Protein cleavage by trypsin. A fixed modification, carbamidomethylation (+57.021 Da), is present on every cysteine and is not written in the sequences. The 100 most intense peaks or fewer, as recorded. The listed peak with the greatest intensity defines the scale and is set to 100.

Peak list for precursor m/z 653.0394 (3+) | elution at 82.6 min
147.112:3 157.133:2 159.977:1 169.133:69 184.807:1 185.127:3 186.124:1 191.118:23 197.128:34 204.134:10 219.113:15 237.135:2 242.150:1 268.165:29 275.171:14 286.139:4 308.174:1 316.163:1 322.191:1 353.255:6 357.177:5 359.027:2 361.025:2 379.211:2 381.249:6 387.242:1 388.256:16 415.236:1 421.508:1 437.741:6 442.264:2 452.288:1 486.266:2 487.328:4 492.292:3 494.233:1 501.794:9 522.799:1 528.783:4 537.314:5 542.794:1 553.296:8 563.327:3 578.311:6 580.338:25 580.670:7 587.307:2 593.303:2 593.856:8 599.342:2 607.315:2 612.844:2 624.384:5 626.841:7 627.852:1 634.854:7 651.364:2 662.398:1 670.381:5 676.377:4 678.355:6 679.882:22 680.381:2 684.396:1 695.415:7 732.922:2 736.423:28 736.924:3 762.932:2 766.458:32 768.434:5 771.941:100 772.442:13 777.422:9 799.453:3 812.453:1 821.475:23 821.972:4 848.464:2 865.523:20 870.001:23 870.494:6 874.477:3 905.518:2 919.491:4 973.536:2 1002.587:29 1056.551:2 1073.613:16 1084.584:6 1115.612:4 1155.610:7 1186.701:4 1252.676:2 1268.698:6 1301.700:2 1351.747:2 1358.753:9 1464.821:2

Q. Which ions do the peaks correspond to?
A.
y1 +K: 147.112
y2 +G: 204.134
y3 +A: 275.171
y4 +L: 388.256
y5 +V: 487.328
y6 +H: 624.384
y7 +A: 695.415
y8 +A: 766.458
y9 +V: 865.523
y10 +H: 1002.587
y10(2+): 501.794
y11 +A: 1073.613
y11(2+): 537.314
y12 +I: 1186.701
y12(2+): 593.856
y13(2+) +D: 651.364
y14 +G: 1358.753
y14(2+): 679.882
y15(2+) +L: 736.423
y16(2+) +A: 771.941
y17(2+) +V: 821.475
y18(2+) +P: 870.001
y18(3+): 580.338
y19(2+) +A: 905.518
b2 +FA: 219.113
b3 +P: 316.163
b4 +V: 415.236
b5 +A: 486.266
y2-H2O: 186.124
y16-H2O(2+): 762.932
a2: 191.118
int AL-CO: 157.133
int PV-CO: 169.133
int AL: 185.127
int PV: 197.128
int HV: 237.135
int ALG: 242.150
int APV: 268.165
int LGD: 286.139
int ALGD: 357.177
int AHVA: 379.211
int PVAL: 381.249
int PVALGD: 553.296
y18(3+) iso1: 580.670
y14(2+) iso1: 680.381
y15(2+) iso1: 736.924
y16(2+) iso1: 772.442
y17(2+) iso1: 821.972

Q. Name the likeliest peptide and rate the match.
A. FAPVALGDIAHVAAHVLAGK [0.99]